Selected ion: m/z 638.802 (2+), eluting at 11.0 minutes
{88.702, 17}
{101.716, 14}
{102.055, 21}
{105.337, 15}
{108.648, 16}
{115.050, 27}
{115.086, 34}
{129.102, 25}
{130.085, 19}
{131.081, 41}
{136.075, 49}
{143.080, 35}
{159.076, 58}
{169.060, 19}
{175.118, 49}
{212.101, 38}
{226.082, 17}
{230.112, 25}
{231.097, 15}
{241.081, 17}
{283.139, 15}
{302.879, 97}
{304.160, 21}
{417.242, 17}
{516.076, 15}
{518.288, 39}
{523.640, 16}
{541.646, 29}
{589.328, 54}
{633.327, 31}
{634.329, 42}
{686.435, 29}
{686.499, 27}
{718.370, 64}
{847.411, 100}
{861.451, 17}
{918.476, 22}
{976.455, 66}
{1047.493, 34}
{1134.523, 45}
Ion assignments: [(175.118, "y1"), (304.160, "y2"), (417.242, "y3"), (518.288, "y4"), (589.328, "y5"), (718.370, "y6"), (847.411, "y7"), (976.455, "y8"), (1047.493, "y9"), (1134.523, "y10"), (143.080, "b2"), (230.112, "b3"), (212.101, "b3-H2O"), (283.139, "b4-H2O"), (115.086, "a2"), (131.081, "internal AS-CO"), (159.076, "internal AS"), (102.055, "imm. E")]
Assignment: AASAEEQ(+0.98)ATIER
Estimated confidence: 99%
Mods: deamidation on Q7
Molecular formula: C51H85N15O23
Calculated mass: 1275.5943 Da
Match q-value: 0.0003
Taxon: Mus musculus
Order taken from the database: none

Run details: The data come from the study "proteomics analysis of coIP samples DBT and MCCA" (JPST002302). This sample is of Mus musculus origin. Conditions of this sample: treatment: anti-DBT antibody pull-down. Proteins were proteolysed with trypsin. The measurements used Q Exactive as the mass spectrometer and HCD for fragmentation.